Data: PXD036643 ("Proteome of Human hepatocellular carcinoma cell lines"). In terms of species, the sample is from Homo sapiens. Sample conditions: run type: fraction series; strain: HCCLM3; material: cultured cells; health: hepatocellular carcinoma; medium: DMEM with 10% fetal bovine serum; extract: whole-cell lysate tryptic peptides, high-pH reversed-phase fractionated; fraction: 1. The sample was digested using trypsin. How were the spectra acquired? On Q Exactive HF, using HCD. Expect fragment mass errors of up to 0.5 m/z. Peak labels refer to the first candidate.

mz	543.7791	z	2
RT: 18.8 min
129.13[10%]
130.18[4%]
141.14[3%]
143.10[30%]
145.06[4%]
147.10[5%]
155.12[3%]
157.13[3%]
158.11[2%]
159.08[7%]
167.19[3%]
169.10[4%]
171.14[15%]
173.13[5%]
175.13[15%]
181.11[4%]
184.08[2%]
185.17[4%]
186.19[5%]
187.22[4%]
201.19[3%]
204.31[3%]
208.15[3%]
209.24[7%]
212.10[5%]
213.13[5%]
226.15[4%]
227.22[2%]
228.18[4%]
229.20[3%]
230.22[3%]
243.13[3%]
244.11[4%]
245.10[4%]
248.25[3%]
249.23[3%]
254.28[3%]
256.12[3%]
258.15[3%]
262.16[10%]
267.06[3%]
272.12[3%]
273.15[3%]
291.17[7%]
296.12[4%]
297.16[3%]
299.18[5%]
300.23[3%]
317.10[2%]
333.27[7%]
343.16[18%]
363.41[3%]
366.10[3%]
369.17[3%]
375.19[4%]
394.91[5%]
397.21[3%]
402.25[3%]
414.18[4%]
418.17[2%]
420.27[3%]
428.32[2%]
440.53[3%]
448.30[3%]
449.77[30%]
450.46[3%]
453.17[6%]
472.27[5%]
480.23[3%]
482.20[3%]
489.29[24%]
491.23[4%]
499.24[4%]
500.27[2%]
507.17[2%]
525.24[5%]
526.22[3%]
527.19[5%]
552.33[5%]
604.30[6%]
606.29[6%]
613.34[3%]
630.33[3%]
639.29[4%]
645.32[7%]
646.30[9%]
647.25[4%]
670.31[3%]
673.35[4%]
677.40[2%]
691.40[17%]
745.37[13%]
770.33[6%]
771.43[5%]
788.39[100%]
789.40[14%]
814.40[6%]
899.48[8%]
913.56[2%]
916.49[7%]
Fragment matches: 175.13 (y1+), 262.16 (y2+), 375.19 (y3+), 489.29 (y4+), 604.30 (y5+), 691.40 (y6+), 788.39 (y7+), 916.49 (y8+), 171.14 (b2+), 299.18 (b3+), 157.13 (y1-H2O+), 244.11 (y2-H2O+), 472.27 (y4-NH3+), 673.35 (y6-H2O+), 449.77 (y8-H2O++), 143.10 (a2+), 789.40 (y7+ isotope)
Assignment: AVQPSDNISR
Match confidence: 99%
Modified residues: none; Precursor mass error: -2.7 ppm; Intensity explained: 46%; Bonds covered: 8 of 9; From protein: Pleckstrin homology domain-containing family A member 6 (PLEKHA6, Q9Y2H5); Position in protein: 113-122; Organism: Homo sapiens; Peptide ends: one end was not made by the enzyme; Order not fixed by the main ion series: A1-V2